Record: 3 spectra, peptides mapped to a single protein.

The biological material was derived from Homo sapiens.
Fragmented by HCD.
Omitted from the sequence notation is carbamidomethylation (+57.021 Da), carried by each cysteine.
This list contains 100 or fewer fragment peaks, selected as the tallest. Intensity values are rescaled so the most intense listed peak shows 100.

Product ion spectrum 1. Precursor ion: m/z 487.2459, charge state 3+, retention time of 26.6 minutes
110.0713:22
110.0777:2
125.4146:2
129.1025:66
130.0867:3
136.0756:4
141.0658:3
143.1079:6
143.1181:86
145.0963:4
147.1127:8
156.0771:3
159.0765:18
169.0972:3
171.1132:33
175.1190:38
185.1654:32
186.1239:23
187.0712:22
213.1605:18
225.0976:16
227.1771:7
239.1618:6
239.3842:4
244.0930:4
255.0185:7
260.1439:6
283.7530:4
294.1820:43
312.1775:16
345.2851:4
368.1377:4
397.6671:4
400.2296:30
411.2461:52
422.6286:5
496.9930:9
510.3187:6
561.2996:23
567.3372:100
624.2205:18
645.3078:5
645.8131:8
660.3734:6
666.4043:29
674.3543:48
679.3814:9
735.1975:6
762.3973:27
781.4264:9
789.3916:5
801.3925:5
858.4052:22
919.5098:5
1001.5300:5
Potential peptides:
  AVSHM[Oxidation]HDVGVVHR | secure, 99%
Marked peaks: 110.0713: immonium H; 143.1181: a2; 171.1132: b2; 175.1190: y1; 225.0976: internal SH; 312.1775: y2; 397.6671: b7^2+; 411.2461: y3; 510.3187: y4; 567.3372: y5; 645.3078: y11^2+; 666.4043: y6; 781.4264: y7; 1001.5300: y9-CH4SO

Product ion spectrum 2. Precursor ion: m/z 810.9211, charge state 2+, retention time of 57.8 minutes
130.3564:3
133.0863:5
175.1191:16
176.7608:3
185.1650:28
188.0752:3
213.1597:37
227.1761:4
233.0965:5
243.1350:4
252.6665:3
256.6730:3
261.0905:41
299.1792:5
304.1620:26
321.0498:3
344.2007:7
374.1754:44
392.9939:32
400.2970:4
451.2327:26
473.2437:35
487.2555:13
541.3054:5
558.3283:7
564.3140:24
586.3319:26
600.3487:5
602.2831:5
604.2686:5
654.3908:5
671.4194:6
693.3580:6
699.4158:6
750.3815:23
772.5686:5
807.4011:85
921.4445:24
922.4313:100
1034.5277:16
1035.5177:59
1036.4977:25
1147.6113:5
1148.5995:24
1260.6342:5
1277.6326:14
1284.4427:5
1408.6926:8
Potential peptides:
  LVMELLN[Deamidated]GGELFER | secure, 99%
Marked peaks: 175.1191: y1; 185.1650: a2; 213.1597: b2; 227.1761: internal LL; 233.0965: internal ME-CO; 243.1350: internal EL; 261.0905: internal ME; 304.1620: y2; 344.2007: b3; 374.1754: internal MEL; 451.2327: y3; 473.2437: b4; 564.3140: y4; 586.3319: b5; 671.4194: a6; 693.3580: y5; 699.4158: b6; 750.3815: y6; 807.4011: y7; 922.4313: y8; 1035.5177: y9; 1148.5995: y10; 1277.6326: y11; 1408.6926: y12

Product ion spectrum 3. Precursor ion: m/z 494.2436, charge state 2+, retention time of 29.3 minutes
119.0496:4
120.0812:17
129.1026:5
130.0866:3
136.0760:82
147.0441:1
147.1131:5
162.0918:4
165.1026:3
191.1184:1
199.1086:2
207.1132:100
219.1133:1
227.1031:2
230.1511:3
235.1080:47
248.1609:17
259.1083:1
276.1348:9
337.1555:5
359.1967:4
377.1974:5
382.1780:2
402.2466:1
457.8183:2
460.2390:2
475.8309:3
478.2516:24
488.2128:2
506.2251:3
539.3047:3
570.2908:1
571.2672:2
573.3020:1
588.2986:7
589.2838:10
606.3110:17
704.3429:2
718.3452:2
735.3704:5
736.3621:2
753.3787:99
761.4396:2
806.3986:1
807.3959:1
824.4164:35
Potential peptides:
  YAFQTETK | secure, 99%
Marked peaks: 120.0812: immonium F; 129.1026: y1-H2O; 130.0866: y1-NH3; 136.0760: immonium Y; 147.1131: y1; 191.1184: internal AF-CO; 207.1132: a2; 219.1133: internal AF; 230.1511: y2-H2O; 235.1080: b2; 248.1609: y2; 276.1348: internal FQ; 359.1967: y3-H2O; 382.1780: b3; 460.2390: y4-H2O; 478.2516: y4; 506.2251: internal FQTE; 588.2986: y5-H2O; 589.2838: y5-NH3; 606.3110: y5; 735.3704: y6-H2O; 753.3787: y6; 806.3986: y7-H2O; 807.3959: y7-NH3; 824.4164: y7

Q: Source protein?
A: Ribosomal protein S6 kinase alpha-5 (RPS6KA5, O75582).

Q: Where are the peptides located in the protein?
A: YAFQTETK (119-126), LVMELLNGGELFER (496-509), AVSHMHDVGVVHR (531-543).

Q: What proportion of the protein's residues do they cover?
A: 4% (35 of 802 residues).